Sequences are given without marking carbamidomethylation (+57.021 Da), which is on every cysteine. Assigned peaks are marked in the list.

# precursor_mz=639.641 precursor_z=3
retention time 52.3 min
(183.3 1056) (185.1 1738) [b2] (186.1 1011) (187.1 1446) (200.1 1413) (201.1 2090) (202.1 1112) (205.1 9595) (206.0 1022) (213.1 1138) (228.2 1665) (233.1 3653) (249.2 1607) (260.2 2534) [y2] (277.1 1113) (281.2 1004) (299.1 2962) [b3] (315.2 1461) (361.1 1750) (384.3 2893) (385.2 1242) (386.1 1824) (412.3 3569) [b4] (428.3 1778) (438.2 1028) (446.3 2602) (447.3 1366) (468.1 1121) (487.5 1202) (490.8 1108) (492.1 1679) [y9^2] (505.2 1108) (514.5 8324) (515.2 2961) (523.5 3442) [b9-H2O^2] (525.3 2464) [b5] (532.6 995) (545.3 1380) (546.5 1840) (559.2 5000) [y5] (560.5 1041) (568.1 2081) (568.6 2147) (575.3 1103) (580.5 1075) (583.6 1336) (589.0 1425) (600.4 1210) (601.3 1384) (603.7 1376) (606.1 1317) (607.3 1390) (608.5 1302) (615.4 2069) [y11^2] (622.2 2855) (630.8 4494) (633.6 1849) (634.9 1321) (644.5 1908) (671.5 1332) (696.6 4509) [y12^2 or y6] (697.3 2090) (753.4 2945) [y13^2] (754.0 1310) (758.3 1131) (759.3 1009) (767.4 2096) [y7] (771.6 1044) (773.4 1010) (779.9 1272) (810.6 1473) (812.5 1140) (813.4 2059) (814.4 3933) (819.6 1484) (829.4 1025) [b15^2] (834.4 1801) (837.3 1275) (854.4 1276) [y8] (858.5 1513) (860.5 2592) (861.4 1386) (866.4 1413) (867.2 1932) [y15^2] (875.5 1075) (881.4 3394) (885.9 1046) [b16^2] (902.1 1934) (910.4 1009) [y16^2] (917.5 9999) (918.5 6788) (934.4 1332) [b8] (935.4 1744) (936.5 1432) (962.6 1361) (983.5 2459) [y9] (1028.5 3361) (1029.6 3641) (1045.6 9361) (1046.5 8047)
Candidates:
1. PSNILYMDESAHPDSIK - 99%
PTMs: none
Chemical formula: C83H129N21O29S
Monoisotopic mass: 1915.8986 Da
Intensity explained: 20%
Cleavages seen: 12 of 16
Taxon: Mus musculus
Order taken from the database: M7-D8, A11-H12, P13-S15

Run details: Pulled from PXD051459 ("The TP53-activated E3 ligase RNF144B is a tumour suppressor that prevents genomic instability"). Sample organism: Mus musculus. Conditions of this sample: material: oncogene-expressing (E1A, HRas G12V) mouse embryonic fibroblasts; genotype: control shRNA (Renilla); medium: DMEM with 10% FBS. Proteins were proteolysed with trypsin. Tandem mass spectra were obtained on Orbitrap Eclipse by means of HCD fragmentation. Fragment m/z values are accurate only to about 0.5.